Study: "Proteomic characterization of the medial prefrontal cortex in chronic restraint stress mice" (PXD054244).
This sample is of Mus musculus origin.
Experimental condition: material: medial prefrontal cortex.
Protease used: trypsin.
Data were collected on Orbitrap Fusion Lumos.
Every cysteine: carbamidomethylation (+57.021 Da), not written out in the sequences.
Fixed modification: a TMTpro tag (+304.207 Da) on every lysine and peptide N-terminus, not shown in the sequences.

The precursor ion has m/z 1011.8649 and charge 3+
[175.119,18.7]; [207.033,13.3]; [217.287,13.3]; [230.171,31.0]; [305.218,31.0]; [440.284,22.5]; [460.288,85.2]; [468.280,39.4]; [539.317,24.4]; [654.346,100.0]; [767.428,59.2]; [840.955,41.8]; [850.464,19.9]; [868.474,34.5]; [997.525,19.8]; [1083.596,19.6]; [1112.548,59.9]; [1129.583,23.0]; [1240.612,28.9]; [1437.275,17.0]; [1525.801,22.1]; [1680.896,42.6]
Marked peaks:
| m/z | ion |
|---|---|
| 175.119 | y1 |
| 305.218 | intact tag |
| 440.284 | a1 |
| 460.288 | y4 |
| 468.280 | b1 |
| 539.317 | b2 |
| 654.346 | b3 |
| 767.428 | b4 |
| 840.955 | y12^2 |
| 850.464 | b5-18 |
| 868.474 | b5 |
| 997.525 | b6 |
| 1112.548 | b7 |
| 1240.612 | b8 |
| 1680.896 | y12 |
Assignment: YADLTEDQLPSCESLKDTIAR (confidence 0.99)
Modified residues: only the fixed ones
Elemental formula: C118[13C]14H215N29[15N]4O45S
Calculated monoisotopic mass: 3032.5622 Da
Error: +3.5 ppm
Backbone bonds with an ion: 11 of 20
Taxon: Mus musculus
Neutral mass: 3032.573 Da
Residues the ladder does not order: P10-D17, T18-A20